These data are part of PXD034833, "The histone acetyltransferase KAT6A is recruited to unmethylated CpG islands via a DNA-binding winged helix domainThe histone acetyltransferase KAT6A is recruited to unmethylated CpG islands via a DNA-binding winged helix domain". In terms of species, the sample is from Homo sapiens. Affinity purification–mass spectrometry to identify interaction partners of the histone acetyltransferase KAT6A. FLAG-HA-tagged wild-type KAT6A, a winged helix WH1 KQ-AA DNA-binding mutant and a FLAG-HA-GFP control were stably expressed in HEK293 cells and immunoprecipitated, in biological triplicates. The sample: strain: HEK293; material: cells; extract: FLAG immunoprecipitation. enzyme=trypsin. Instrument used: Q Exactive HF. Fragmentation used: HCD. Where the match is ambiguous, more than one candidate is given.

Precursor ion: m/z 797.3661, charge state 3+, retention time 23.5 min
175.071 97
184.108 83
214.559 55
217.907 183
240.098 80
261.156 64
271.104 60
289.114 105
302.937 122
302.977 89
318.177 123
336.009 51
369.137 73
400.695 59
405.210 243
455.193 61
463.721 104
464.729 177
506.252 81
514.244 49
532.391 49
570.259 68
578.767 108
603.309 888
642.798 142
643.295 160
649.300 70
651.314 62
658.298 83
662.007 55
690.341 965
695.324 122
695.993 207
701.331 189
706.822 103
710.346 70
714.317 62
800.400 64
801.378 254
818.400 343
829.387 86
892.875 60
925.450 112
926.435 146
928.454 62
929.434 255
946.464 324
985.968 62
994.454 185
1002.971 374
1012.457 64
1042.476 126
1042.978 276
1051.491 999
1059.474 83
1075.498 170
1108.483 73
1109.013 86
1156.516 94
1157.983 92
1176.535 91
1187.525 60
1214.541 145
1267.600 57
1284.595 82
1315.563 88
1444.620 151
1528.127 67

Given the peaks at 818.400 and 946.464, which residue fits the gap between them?
The distance between the peaks is 128.064, which fits the residue mass of glutamine (Q), 128.059.

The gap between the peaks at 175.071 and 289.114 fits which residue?
The gap equals 114.043 and corresponds to asparagine (N), which has a residue mass of 114.043.

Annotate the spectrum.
{"y3 +GGK": 261.156, "y4 +G": 318.177, "y5 +S": 405.210, "y6 +T": 506.252, "y7 +P": 603.309, "y8 +S": 690.341, "y9 +Q": 818.400, "y10 +Q": 946.464, "y11 +E": 1075.498, "y20 2+": 1002.971, "y21 2+ +P": 1051.491, "y21 3+": 701.331, "b2 +SS": 175.071, "b3 +N": 289.114, "b9": 925.450, "b12 +SSD": 1214.541, "b13 2+ +T": 658.298, "b14 +E": 1444.620, "y9-NH3": 801.378, "y9-H2O 2+": 400.695, "y10-H2O": 928.454, "y10-NH3": 929.434, "y10-H2O 2+": 464.729, "y21-H2O 2+": 1042.476, "y21-NH3 2+": 1042.978, "b3-H2O": 271.104, "b4-NH3": 369.137, "b13-H2O 2+": 649.300}

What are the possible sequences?
SSNPPARSQSSDTEQQSPTSGGGK
How sure: 99%